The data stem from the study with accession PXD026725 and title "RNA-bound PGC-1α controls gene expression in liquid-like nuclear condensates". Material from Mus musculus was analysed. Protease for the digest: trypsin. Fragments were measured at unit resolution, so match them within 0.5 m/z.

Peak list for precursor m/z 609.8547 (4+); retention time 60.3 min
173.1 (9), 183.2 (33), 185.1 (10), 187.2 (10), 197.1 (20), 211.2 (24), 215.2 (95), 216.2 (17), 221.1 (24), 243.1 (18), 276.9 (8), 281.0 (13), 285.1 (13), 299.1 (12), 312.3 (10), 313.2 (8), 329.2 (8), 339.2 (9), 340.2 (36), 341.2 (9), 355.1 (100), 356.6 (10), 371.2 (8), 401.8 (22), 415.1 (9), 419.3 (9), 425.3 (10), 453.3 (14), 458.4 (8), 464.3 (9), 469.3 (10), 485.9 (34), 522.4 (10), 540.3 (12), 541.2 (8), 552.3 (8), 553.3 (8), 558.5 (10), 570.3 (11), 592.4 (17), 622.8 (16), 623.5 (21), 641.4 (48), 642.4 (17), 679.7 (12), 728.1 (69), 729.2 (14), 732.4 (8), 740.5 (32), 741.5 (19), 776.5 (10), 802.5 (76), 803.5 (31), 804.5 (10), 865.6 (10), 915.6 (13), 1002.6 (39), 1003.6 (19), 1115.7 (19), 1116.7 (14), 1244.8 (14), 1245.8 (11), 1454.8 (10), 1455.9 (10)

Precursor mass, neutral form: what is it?
2435.390 Da, obtained as 4 × (m/z − 1.00728).

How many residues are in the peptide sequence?
Residues: 23.

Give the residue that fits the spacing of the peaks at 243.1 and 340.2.
The separation is 97.1, consistent with proline (P) at residue mass 97.1.

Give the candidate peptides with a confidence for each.
EIPSKGVTAVPLEISLPLKETSK
Estimated confidence: 99%

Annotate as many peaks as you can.
215.2 is a2, 802.5 is y7, 728.1 is y13++, 1002.6 is y9, 340.2 is b3, 485.9 is y13+++, 803.5 is y7 isotope, 401.8 is y7++, 1003.6 is y9 isotope, 1115.7 is y10, 243.1 is b2, 592.4 is y5, 622.8 is y11++, 1244.8 is y11, 1116.7 is y10 isotope, 915.6 is y8, 679.7 is y12++, 540.3 is b11++, 1245.8 is y11 isotope, 558.5 is y10++, 865.6 is b9-H2O, 312.3 is a3, 1455.9 is y13 isotope, 1454.8 is y13, 464.3 is y4, 458.4 is y8++, 732.4 is y21+++

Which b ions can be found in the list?
b2, b3 and b11.